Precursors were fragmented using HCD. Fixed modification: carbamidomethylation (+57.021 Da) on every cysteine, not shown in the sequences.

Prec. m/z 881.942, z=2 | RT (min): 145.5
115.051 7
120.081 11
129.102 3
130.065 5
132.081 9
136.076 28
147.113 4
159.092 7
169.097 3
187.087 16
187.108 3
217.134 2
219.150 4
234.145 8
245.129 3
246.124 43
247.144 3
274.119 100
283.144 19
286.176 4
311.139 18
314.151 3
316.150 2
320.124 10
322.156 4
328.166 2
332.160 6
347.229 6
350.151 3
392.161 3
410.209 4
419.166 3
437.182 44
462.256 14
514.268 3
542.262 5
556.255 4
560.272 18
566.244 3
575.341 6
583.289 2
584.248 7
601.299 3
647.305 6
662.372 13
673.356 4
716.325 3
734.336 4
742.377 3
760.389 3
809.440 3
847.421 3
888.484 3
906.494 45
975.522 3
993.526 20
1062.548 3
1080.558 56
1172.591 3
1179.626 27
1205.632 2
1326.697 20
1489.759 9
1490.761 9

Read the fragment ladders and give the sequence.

A precursor at m/z 881.942 with charge 2+ means a neutral mass of 1761.869 Da.

y ions in order from the C-terminus, measured from water plus a proton (19.018):
y1 147.113: +128.095 = K
y2 234.145: +87.032 = S
y3 347.229: +113.084 = L/I
y4 462.256: +115.027 = D
y5 575.341: +113.085 = L/I
y6 662.372: +87.031 = S
y7 809.440: +147.068 = F
y8 906.494: +97.054 = P
y9 993.526: +87.032 = S
y10 1080.558: +87.032 = S
y11 1179.626: +99.068 = V
y12 1326.697: +147.071 = F
y13 1489.759: +163.062 = Y
Spacing between the final y ion and MH+: 273.12 = a gap consistent with C(+57.02) + L/I, or S + W

b-ion series, N-terminus onward, starting at 1.007 (a proton):
b2 274.119: +273.112 = a gap consistent with C(+57.02) + L/I, or S + W
b3 437.182: +163.063 = Y
b4 584.248: +147.066 = F

That gives <273.112>YFVSSPFSLDLSK; these steps do not settle the rest. Mass does not tell L from I, so L stands for either.

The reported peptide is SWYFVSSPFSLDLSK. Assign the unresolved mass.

273.112 Da is SW, whose residues add up to 273.111.
Whole peptide: calculated 1761.861 Da, measured 1761.869.

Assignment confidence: confident, 99%
What each peak is:
274.119	b2
1080.558	y10
906.494	y8
437.182	b3
246.124	a2
136.076	immonium Y
1179.626	y11
1326.697	y12
993.526	y9
283.144	internal-YF-CO
311.139	internal-YF
560.272	internal-PFSLD
462.256	y4
662.372	y6
120.081	immonium F
1490.761	y13 M+1
1489.759	y13
234.145	y2
584.248	b4
159.092	immonium W
347.229	y3
575.341	y5
332.160	internal-SPF
410.209	internal-YFV
673.356	internal-PFSLDL
556.255	a4
219.150	internal-FV-CO
322.156	internal-WY-CO
147.113	y1
1062.548	y10-H2O
350.151	internal-WY
809.440	y7
245.129	internal-PF
888.484	y8-H2O
247.144	internal-FV
314.151	internal-SPF-H2O
187.108	internal-VS
169.097	internal-VS-H2O
129.102	y1-H2O
566.244	b4-H2O
975.522	y9-H2O
316.150	internal-SLD
217.134	internal-PF-CO